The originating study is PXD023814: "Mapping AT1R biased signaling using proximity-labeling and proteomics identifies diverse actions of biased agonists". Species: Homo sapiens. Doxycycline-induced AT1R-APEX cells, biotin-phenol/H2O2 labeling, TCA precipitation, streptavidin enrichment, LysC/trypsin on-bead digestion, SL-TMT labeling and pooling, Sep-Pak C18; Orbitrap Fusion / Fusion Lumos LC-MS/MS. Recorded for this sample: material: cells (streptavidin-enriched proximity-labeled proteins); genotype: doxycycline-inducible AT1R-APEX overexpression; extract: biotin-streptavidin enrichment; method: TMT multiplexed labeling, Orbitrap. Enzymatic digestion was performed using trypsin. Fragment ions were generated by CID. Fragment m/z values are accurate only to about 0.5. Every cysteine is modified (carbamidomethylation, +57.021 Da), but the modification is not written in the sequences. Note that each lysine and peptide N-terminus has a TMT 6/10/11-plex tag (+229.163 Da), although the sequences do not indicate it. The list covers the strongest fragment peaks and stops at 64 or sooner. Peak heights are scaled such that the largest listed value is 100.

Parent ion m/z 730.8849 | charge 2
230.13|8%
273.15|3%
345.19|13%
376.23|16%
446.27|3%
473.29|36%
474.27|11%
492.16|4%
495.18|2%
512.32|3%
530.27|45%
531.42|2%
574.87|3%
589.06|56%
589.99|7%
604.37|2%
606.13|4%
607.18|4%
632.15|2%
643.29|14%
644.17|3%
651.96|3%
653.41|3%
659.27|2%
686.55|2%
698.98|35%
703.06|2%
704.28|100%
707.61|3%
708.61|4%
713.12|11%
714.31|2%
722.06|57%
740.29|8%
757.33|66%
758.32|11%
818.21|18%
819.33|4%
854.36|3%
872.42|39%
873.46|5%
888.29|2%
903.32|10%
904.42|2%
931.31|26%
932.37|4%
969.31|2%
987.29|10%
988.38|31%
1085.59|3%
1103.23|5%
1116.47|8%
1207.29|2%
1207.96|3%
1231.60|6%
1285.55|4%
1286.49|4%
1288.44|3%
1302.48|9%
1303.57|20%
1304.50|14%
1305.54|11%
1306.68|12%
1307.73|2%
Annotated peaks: [(345.19, "b1"), (376.23, "y1"), (446.27, "a2"), (473.29, "y2"), (512.32, "y3-H2O"), (530.27, "y3"), (531.42, "y3 M+1"), (589.06, "b3"), (589.99, "b3 M+1"), (643.29, "y4"), (644.17, "y4 M+1"), (704.28, "b4"), (722.06, "prec-H2O²⁺"), (740.29, "y5-NH3"), (757.33, "y5"), (758.32, "y5 M+1"), (818.21, "b5"), (819.33, "b5 M+1"), (854.36, "y6-H2O"), (872.42, "y6"), (873.46, "y6 M+1"), (903.32, "a6"), (931.31, "b6"), (932.37, "b6 M+1"), (969.31, "y7-H2O"), (987.29, "y7"), (988.38, "b7"), (1085.59, "b8"), (1116.47, "y8")]
Candidate peptides:
1. DEDDNLGPK, almost certain
Modified residues: only the fixed ones | Error: -0.5 ppm | Intensity explained: 74% | Cleavages seen: 8 of 8 | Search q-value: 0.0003 | Taxon: Homo sapiens | Order not shown by the fragments: none